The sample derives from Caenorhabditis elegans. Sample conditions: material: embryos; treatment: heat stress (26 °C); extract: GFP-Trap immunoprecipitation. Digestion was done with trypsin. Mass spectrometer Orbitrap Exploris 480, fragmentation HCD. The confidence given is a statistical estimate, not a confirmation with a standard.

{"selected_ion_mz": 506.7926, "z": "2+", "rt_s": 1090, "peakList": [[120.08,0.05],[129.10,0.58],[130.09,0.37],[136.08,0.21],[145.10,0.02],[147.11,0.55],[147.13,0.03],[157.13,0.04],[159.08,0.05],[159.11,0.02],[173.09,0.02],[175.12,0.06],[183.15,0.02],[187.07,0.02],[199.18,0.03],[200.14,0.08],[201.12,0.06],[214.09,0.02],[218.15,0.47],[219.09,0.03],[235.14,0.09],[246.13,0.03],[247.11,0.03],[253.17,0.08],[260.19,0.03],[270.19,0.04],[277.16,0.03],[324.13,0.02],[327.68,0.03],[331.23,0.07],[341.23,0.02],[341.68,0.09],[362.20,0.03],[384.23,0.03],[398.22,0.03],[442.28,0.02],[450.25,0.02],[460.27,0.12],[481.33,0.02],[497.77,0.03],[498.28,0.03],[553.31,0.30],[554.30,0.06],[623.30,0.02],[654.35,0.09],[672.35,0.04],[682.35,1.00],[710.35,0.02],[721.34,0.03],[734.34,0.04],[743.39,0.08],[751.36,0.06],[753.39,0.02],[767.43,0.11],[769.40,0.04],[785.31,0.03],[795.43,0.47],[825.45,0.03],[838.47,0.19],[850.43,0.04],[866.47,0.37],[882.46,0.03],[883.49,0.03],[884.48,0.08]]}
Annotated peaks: 147.11 y1, 218.15 y2, 331.23 y3, 460.27 y4, 672.35 y6, 743.39 y7, 450.25 y8++, 270.19 b2, 341.23 b3, 553.31 b5, 277.16 b5++, 682.35 b6, 341.68 b6++, 795.43 b7, 398.22 b7++, 866.47 b8, 129.10 y1-H2O, 130.09 y1-NH3, 200.14 y2-H2O, 201.12 y2-NH3, 654.35 y6-H2O, 882.46 y8-NH3, 253.17 b2-NH3, 767.43 a7, 838.47 a8
Sequence: IRAPDEIAK, 99%
Modified residues: none; Theoretical neutral mass: 1011.5713 Da; Mass error: -0.6 ppm; Protein: Protein ECT2 (ect-2, Q9U364); Protein's organism: Caenorhabditis elegans; Neutral mass: 1011.571 Da; Order not shown by the fragments: P4-D5